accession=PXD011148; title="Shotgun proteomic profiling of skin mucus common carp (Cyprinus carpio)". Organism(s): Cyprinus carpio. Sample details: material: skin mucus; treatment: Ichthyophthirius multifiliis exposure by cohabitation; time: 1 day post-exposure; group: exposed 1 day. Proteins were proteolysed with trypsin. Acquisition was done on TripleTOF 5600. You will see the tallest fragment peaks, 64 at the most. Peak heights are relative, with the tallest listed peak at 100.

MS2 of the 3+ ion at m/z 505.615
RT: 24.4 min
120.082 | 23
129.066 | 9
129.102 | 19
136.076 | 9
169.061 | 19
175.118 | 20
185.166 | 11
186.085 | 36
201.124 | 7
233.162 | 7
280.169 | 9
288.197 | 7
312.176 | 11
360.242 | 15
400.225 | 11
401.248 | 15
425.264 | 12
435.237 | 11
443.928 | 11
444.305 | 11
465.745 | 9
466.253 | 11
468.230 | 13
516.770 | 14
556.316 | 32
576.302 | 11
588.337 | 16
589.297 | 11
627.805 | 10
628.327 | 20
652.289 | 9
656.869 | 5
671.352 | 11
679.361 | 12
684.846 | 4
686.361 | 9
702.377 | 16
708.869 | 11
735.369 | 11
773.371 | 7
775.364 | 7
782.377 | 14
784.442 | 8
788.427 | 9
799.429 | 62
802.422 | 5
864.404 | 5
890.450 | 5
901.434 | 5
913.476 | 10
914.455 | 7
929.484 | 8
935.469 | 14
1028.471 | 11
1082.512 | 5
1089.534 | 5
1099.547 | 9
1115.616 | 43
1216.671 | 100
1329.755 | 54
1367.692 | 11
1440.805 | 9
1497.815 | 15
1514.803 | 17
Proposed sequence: GQLTGKEIEDRLR
Chance of being right: 0.99
Calculated mass: 1513.8213 Da
Neutral mass: 1513.823 Da
Order taken from the database: G1-Q2, G5-K6, E7-E9, R11-L12
Fragment ions: y1 (175.118); y3 (444.305); y4++ (280.169); y7++ (465.745); y9 (1115.616); y10 (1216.671); y11 (1329.755); b2 (186.085); b4 (400.225); y5-NH3 (671.352); y6-NH3 (784.442); y7-NH3 (913.476); y11-NH3++ (656.869); y12-NH3 (1440.805); b2-NH3 (169.061)